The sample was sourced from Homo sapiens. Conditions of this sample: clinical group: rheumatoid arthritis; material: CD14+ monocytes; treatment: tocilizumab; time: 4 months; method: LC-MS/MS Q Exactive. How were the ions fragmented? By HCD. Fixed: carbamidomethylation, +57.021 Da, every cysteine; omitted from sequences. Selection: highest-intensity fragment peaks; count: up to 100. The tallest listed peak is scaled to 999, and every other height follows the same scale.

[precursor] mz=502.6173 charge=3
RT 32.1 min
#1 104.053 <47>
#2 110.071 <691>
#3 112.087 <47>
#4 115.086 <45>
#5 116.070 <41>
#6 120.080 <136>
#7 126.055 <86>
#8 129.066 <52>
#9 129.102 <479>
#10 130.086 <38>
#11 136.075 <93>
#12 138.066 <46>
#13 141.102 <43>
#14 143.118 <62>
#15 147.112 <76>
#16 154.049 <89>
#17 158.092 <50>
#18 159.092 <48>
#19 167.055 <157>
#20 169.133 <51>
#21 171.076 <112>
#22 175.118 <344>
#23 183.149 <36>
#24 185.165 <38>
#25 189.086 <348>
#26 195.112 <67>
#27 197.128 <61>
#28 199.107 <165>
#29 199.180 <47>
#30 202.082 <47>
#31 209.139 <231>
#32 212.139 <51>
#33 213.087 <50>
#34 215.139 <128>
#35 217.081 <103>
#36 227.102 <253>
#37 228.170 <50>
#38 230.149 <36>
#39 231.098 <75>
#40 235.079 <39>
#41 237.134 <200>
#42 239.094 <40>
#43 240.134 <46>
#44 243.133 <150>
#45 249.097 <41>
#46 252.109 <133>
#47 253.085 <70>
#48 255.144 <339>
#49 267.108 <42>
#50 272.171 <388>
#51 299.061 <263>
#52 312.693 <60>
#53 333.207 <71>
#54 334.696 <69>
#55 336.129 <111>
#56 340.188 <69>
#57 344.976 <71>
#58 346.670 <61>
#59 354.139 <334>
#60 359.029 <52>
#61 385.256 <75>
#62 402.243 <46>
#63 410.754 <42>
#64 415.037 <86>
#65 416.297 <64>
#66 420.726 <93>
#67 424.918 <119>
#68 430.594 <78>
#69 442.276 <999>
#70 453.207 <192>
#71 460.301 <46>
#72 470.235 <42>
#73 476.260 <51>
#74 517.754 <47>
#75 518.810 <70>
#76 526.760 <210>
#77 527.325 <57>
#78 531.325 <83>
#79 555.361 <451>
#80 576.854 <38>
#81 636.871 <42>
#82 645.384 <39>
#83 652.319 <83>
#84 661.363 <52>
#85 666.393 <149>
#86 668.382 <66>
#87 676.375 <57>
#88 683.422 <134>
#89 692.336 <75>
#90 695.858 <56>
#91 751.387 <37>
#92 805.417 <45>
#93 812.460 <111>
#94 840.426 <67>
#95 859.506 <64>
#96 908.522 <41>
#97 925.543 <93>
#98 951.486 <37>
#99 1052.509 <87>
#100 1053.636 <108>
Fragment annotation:
175.12: y1+ +R
272.17: y2+ +P
385.26: y3+ +I
442.28: y4+ +G
555.36: y5+ +L
683.42: y6+ +Q
812.46: y7+ +E
925.54: y8+ +L
1053.64: y9+ +K
527.33: y9++
576.85: y10++ +V
645.38: y11++ +H
430.59: y11+++
217.08: b2+ +SE
354.14: b3+ +H
453.21: b4+ +V
951.49: b8+
158.09: y1-NH3+
255.14: y2-NH3+
666.39: y6-NH3+
908.52: y8-NH3+
518.81: y9-NH3++
636.87: y11-NH3++
336.13: b3-H2O+
676.38: b6-H2O+
805.42: b7-H2O+
189.09: a2+
209.14: internal HV-CO
215.14: internal LE-CO
228.17: internal VK
237.13: internal HV
243.13: internal LE
249.10: internal EH-H2O
267.11: internal EH
110.07: Imm-H
112.09: Imm-R-NH3
Candidate sequences:
#1 SEHVKLEQLGIPR, 0.99
Modified residues: none; Formula: C66H112N20O20; Intensity explained: 55%; Cleavages seen: 11 of 12; Organism: Homo sapiens; Precursor neutral mass: 1504.830 Da; Residues whose order the peaks leave open: S1-E2